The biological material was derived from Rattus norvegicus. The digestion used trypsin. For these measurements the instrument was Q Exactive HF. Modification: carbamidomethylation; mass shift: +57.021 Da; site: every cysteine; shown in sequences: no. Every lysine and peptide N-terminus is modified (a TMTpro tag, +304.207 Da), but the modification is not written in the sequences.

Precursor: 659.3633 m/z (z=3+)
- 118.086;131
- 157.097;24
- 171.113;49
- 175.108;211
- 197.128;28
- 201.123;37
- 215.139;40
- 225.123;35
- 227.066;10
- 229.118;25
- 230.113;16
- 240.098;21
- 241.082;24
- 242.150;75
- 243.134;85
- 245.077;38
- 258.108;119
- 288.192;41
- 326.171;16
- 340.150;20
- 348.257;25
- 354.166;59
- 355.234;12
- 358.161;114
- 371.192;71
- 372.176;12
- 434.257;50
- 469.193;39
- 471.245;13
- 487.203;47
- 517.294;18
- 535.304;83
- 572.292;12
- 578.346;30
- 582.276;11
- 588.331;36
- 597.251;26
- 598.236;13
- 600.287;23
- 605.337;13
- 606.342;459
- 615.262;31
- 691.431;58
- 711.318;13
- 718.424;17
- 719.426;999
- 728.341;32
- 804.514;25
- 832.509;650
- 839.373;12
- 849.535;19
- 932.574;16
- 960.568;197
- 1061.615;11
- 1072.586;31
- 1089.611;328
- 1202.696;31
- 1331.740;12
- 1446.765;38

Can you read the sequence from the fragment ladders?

The 3+ precursor at m/z 659.3633 corresponds to a neutral mass of 1975.068 Da.

Here is the y series, read from the C-terminus and starting from water plus a proton (19.018):
y1 118.086: +99.068 = V
y2 175.108: +57.022 = G
y3 288.192: +113.084 = L/I
Whole peptide (MH+) minus the last y ion: 1687.88 = unidentified residues

b ladder, starting at 1.007 for a proton, read from the N-terminus:
b1 434.257: +433.250 = E with the terminal +304.21
b2 535.304: +101.047 = T
b3 606.342: +71.038 = A
b4 719.426: +113.084 = L/I
b5 832.509: +113.083 = L/I
b6 960.568: +128.059 = Q
b7 1089.611: +129.043 = E
b8 1202.696: +113.085 = L/I
b9 1331.740: +129.044 = E
b10 1446.765: +115.025 = D

Joining the ladders at b 1446.765 and y 288.192: 242.13 = a gap consistent with E + L/I

What the steps support is ETALLQELED[gap 242.13]LGV; they leave the rest open. Each L may be isoleucine.

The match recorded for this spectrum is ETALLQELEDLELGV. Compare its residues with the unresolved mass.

LE accounts for the 242.13 gap (calc. 242.127).
Total: 1975.069 Da calculated, 1975.068 Da from the precursor.

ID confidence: very strong
Annotated peaks: y1 = 118.086 | y2-H2O = 157.097 | internal-LG = 171.113 | y2 = 175.108 | internal-DL-CO = 201.123 | internal-EL-CO = 215.139 | internal-EL-H2O = 225.123 | internal-ED-H2O = 227.066 | internal-DL = 229.118 | internal-QE-CO = 230.113 | internal-QE-H2O = 240.098 | internal-LQ = 242.150 | internal-EL = 243.134 | internal-ED = 245.077 | internal-QE = 258.108 | y3 = 288.192 | internal-LED-H2O = 340.150 | internal-ELE-H2O = 354.166 | internal-LLQ = 355.234 | internal-LED = 358.161 | internal-LQE = 371.192 | internal-ELE = 372.176 | b1 = 434.257 | internal-LEDL = 471.245 | internal-ELED = 487.203 | b2-H2O = 517.294 | b2 = 535.304 | a3 = 578.346 | b3-H2O = 588.331 | b3 = 606.342 | a4 = 691.431 | b4 = 719.426 | a5 = 804.514 | b5 = 832.509 | a6 = 932.574 | b6 = 960.568 | a7 = 1061.615 | b7-NH3 = 1072.586 | b7 = 1089.611 | b8 = 1202.696 | b9 = 1331.740 | b10 = 1446.765